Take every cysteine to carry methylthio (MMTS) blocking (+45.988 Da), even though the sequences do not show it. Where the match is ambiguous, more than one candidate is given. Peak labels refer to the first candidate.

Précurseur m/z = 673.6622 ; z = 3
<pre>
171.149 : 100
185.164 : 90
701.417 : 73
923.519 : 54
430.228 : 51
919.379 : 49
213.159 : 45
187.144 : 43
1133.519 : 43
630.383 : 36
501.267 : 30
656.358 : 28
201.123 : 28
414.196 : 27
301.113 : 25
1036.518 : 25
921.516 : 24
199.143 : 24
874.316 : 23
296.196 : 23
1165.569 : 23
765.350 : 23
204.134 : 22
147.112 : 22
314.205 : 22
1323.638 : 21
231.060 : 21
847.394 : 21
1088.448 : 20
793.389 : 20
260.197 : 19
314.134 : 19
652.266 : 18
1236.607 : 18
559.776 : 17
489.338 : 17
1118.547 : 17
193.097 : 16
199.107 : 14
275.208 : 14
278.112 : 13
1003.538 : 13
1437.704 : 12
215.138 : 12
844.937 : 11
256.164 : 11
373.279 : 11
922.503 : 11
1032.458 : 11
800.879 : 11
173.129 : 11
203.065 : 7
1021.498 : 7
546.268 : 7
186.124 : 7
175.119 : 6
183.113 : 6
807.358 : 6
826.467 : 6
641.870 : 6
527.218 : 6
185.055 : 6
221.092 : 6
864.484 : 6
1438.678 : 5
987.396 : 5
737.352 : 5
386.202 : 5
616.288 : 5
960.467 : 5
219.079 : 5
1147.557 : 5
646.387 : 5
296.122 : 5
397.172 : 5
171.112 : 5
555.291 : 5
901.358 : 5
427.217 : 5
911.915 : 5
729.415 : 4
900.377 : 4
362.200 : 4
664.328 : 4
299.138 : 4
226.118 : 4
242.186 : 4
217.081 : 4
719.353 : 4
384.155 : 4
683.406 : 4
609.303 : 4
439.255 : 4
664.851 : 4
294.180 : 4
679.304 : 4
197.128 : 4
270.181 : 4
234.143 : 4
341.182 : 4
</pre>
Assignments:
147.11 y1
171.15 a2
199.14 b2
256.16 b3
275.21 y2
296.12 int PDT-H2O
314.13 int PDT
384.16 int GYY
427.22 int PDTL
489.34 y4
679.30 b6-NH3
683.41 y6-H2O
701.42 y6
719.35 y13^2
765.35 b7-H2O
800.88 y14^2
864.48 y7
921.52 y8
960.47 y17^2
1036.52 y9
1147.56 y10-H2O
1165.57 y10
1236.61 y11
1323.64 y12
1437.70 y13
Best hit: VVGYYNSAEDGYPDTLKK
Reliability: 0.99
Modified residues: none | Calculated monoisotopic mass: 2017.9633 Da | Matched intensity: 30% | Bond coverage: 15 of 17 | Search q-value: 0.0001 | From protein: N-terminal acetyltransferase B complex catalytic subunit NAT3 (NAT3, Q06504) | Position in protein: 140-157 | Observed mass: 2017.965 Da | Residues whose order the peaks leave open: P13-D14, T15-L16

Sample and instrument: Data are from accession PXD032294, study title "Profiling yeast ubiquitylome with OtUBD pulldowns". The sample analysed here came from Saccharomyces cerevisiae. Sample conditions: material: whole cell lysate, affinity pulldown eluate; medium: YPD; time: mid-exponential phase. Proteins were digested with trypsin. The mass spectrometer used for acquisition was Q Exactive.